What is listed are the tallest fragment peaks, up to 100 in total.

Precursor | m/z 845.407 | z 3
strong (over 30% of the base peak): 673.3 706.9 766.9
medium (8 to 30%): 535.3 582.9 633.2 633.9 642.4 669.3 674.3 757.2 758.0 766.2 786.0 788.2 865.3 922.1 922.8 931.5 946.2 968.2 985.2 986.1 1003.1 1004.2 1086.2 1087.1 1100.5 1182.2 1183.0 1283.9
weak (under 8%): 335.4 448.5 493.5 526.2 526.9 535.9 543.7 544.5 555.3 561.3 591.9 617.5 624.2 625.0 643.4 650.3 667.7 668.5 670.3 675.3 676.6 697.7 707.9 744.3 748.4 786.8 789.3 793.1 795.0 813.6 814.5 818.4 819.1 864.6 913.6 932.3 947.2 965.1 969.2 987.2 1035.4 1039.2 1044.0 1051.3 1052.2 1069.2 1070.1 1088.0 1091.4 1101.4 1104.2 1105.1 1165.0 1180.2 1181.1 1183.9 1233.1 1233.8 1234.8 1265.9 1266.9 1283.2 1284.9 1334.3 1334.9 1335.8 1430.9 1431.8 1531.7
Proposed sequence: (itraq8)-SYNPSDTITFTGTGDPQLC(cam)R, confident, 99%
Modifications: an iTRAQ 8-plex tag on the N-terminus and carbamidomethylation on C19
Share of listed intensity explained: 47%
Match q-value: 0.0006
From protein: Ectonucleoside triphosphate diphosphohydrolase 3 (Entpd3, A0A0G2K5S7)
Position in protein: 320-339
Observed mass: 2533.199 Da
Matched peaks:
535.3 → b7 2+
642.4 → b9 2+
669.3 → b3
670.3 → b3 M+1
673.3 → y5
674.3 → y5 M+1
706.9 → b10-H2O 2+
757.2 → b11-H2O 2+
766.9 → b11 2+
786.0 → b12-H2O 2+
788.2 → y6
789.3 → y6 M+1
931.5 → b15 2+
946.2 → y8
947.2 → y8 M+1
968.2 → b6
969.2 → b6 M+1
1003.1 → y9
1004.2 → y9 M+1
1051.3 → b7-H2O
1052.2 → b7-H2O M+1
1069.2 → b7
1070.1 → b7 M+1
1100.5 → b18 2+
1182.2 → b8
1531.7 → b11

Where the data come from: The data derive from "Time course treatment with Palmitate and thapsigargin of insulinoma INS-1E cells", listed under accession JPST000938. In terms of species, the sample is from Rattus rattus. Sample details: material: INS-1E insulinoma cells; strain: INS-1E. The proteins had been digested by trypsin. These are CID spectra acquired on LTQ Orbitrap Velos. Fragments were measured at unit resolution, so match them within 0.5 m/z.